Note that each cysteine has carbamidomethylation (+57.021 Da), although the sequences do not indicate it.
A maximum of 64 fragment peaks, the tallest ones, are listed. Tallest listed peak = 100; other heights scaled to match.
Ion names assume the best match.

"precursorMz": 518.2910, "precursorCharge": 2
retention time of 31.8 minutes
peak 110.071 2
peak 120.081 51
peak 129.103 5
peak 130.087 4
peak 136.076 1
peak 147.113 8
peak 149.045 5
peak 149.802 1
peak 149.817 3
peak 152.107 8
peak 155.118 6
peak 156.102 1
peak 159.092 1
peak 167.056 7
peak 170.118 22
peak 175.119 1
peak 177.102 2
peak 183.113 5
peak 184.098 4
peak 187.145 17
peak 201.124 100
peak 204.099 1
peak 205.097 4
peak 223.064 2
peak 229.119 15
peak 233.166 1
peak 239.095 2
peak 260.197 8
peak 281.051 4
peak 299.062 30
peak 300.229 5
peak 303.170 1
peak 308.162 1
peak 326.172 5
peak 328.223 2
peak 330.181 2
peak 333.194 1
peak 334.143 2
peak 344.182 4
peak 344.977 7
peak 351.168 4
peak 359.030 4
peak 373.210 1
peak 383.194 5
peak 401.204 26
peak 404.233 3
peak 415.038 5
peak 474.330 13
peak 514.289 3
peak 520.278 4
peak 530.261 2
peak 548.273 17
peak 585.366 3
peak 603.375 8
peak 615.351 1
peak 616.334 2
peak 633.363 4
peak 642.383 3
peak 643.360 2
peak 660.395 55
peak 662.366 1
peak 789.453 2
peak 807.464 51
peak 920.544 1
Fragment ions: imm F (120.081) | y1-H2O (129.103) | y1-NH3 (130.087) | y1 (147.113) | int(FG-CO) (177.102) | a2 (201.124) | int(FG) (205.097) | b2 (229.119) | y2 (260.197) | int(K[hydroxyisobutyryl]I-CO) (300.229) | int(EK[hydroxyisobutyryl]-H2O) (326.172) | int(K[hydroxyisobutyryl]I) (328.223) | int(FGE) (334.143) | int(EK[hydroxyisobutyryl]) (344.182) | int(GEK[hydroxyisobutyryl]-H2O) (383.194) | int(GEK[hydroxyisobutyryl]) (401.204) | y6 2+ (404.233) | y3 (474.330) | int(GEK[hydroxyisobutyryl]I) (514.289) | int(FGEK[hydroxyisobutyryl]) (548.273) | y4-H2O (585.366) | y4 (603.375) | y5-H2O (642.383) | y5 (660.395) | y6-H2O (789.453) | y6 (807.464) | y7 (920.544)
Interpretation: DLFGEK[hydroxyisobutyryl]IK (prob. 90%)
Elemental formula: C48H78N10O15; Calculated monoisotopic mass: 1034.5648 Da; Explained intensity: 71%; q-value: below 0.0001; Source protein: Guanine nucleotide-binding protein G(o) subunit alpha (Gnao1, P18872); Position in protein: 273-280

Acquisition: Sampled organism(s): Mus musculus. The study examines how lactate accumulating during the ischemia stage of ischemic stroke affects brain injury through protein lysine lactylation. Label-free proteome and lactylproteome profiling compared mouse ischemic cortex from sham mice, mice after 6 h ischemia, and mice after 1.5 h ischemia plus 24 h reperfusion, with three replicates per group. Proteolysis was carried out with trypsin. Fragment spectra were generated by HCD and measured on Q Exactive Plus.